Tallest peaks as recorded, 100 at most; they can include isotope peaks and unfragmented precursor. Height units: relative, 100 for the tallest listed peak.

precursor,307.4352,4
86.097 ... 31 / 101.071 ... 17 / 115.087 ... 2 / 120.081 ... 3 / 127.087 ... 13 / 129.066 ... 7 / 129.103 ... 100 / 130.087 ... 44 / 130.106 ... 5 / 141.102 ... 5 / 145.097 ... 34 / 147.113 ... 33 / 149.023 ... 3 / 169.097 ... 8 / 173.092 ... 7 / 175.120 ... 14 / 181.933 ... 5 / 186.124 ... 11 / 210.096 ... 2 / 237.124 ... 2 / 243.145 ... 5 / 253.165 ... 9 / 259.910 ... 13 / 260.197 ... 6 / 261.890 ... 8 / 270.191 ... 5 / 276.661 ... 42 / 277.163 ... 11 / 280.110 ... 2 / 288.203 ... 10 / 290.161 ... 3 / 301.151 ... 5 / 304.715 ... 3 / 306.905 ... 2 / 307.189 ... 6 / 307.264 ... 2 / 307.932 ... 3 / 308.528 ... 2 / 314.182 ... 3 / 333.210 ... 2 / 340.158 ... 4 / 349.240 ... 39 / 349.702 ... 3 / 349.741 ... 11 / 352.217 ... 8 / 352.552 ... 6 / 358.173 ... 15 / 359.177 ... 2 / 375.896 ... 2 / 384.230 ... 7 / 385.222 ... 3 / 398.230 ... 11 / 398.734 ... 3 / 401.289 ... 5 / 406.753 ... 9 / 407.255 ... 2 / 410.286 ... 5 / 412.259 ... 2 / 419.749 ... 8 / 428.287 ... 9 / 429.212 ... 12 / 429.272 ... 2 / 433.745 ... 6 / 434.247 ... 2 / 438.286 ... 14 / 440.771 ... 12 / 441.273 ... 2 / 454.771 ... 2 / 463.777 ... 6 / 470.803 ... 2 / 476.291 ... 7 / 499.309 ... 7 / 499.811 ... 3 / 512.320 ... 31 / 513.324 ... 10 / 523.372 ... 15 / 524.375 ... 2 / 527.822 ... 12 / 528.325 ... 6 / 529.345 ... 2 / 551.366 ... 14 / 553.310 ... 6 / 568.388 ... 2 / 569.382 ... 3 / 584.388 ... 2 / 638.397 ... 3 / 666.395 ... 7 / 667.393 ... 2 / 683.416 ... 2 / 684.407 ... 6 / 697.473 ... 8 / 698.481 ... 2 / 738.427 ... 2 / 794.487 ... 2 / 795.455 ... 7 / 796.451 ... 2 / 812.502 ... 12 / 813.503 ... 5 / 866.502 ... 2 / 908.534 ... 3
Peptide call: TAGGKDLRPALK 0.99
Elemental formula: C53H95N17O16
Precursor mass error: -2.1 ppm
Share of listed intensity explained: 51%
Cleavages seen: 10 of 11
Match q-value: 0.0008
Observed mass: 1225.712 Da
Order not shown by the fragments: P9-A10
Fragment assignments: y1 = 147.113, y2 = 260.197, y4 = 428.287, y5 = 584.388, y6 = 697.473, y6^2+ = 349.240, y7 = 812.502, y7^2+ = 406.753, y8^2+ = 470.803, y9^2+ = 499.309, y9^3+ = 333.210, y10^2+ = 527.822, y10^3+ = 352.217, y11^3+ = 375.896, b2 = 173.092, y1-18 = 129.103, y1-17 = 130.087, y7-18 = 794.487, a2 = 145.097, int. GGK = 243.145, int. GKD = 301.151, int. AGGK = 314.182, int. GGKD = 358.173, int. DLR = 385.222, int. LRPA = 438.286, Imm-L/I = 86.097, y1-18 isotope = 130.106, y6^2+ isotope = 349.741, y10^3+ isotope = 352.552, int. GGKD isotope = 359.177, y7^2+ isotope = 407.255, y9^2+ isotope = 499.811, y10^2+ isotope = 528.325, y6 isotope = 698.481, y7 isotope = 813.503

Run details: Enzyme used for proteolysis: trypsin. These are HCD spectra acquired on Q Exactive.